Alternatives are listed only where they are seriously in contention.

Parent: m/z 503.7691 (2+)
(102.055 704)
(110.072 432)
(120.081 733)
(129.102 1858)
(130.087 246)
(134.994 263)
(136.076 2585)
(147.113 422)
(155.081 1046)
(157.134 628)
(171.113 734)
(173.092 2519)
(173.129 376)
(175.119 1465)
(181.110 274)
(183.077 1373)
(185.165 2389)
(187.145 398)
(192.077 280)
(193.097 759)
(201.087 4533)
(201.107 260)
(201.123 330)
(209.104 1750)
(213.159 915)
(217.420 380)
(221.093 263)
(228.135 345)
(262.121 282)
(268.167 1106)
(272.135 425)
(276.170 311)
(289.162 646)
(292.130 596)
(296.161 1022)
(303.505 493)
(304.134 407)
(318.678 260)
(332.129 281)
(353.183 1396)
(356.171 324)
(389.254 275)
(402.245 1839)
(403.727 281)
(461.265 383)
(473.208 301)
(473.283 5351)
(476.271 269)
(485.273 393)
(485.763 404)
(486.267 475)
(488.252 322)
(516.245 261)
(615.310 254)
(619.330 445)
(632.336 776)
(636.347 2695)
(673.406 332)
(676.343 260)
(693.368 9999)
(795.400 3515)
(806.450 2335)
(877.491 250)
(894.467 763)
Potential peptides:
- EAIGYALNR | high
Modifications: none; Calculated monoisotopic mass: 1005.5243 Da; Precursor mass error: -0.7 ppm; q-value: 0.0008; From protein: ABC transporter substrate-binding protein (KB449_02780, A0ABT6TAJ9)
Identified fragments: 175.119 = y1 +R, 289.162 = y2 +N, 402.245 = y3 +L, 473.283 = y4 +A, 636.347 = y5 +Y, 318.678 = y5 2+, 693.368 = y6 +G, 806.450 = y7 +I, 403.727 = y7 2+, 877.491 = y8 +A, 201.087 = b2 +EA, 272.135 = y2-NH3, 676.343 = y6-NH3, 183.077 = b2-H2O, 296.161 = b3-H2O, 353.183 = b4-H2O, 516.245 = b5-H2O, 102.055 = a1, 173.092 = a2, 171.113 = int IG, 193.097 = int GY-CO, 221.093 = int GY, 228.135 = int LN, 292.130 = int GYA, 136.076 = immonium Y

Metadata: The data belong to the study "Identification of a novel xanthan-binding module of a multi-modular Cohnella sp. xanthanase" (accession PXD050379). Sample: Cohnella sp. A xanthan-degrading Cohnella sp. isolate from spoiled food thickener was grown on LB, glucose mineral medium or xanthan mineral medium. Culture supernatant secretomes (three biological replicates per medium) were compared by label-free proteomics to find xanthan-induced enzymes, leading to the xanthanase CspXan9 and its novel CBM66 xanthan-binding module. Experimental condition: strain: 56 VKM B-36720; genome: JAZDQE000000000; material: culture supernatant (secretome); extract: in-gel tryptic digest. Digestion: trypsin. Instrument = Q Exactive HF; fragmentation = HCD.